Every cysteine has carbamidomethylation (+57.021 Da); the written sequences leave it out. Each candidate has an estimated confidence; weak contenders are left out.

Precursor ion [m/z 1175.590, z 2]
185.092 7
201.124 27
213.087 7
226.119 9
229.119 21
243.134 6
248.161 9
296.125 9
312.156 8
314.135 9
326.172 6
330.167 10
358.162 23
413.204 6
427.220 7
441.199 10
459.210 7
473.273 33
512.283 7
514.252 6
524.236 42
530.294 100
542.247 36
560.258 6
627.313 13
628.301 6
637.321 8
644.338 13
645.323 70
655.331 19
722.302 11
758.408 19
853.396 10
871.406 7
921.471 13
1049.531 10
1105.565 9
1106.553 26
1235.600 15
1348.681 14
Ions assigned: y2 (248.161); y4 (473.273); y5 (530.294); y6 (645.323); y7 (758.408); y8 (921.471); y10 (1049.531); y11 (1106.553); y12 (1235.600); y13 (1348.681); b2 (229.119); b3 (358.162); b4 (459.210); b5 (560.258); y5-H2O (512.283); y6-H2O (627.313); y6-NH3 (628.301); b4-H2O (441.199); b5-H2O (542.247); b6-H2O (655.331); b8-H2O (871.406); a2 (201.124); a3 (330.167); int(PQ) (226.119); int(IE) (243.134)
Ranking:
1. DIETTISEILEGGAYIN(deam)GPQTK (prob. 95%)
Calculated mass: 2349.1588 Da; Cleavages seen: 14 of 21; Neutral mass: 2349.165 Da; Residues the ladder does not order: D1-I2, I6-I9, G13-A14, P19-Q20, T21-K22

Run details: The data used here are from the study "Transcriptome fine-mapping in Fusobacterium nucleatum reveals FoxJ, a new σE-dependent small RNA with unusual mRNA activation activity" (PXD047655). Species of origin: Fusobacterium nucleatum subsp. nucleatum ATCC 23726. Sample details: strain: ATCC 23726; material: cells; genome: NZ_CP028109.1. Protein digestion was performed with trypsin. Peptides were fragmented with HCD and the spectra were recorded on Orbitrap Fusion.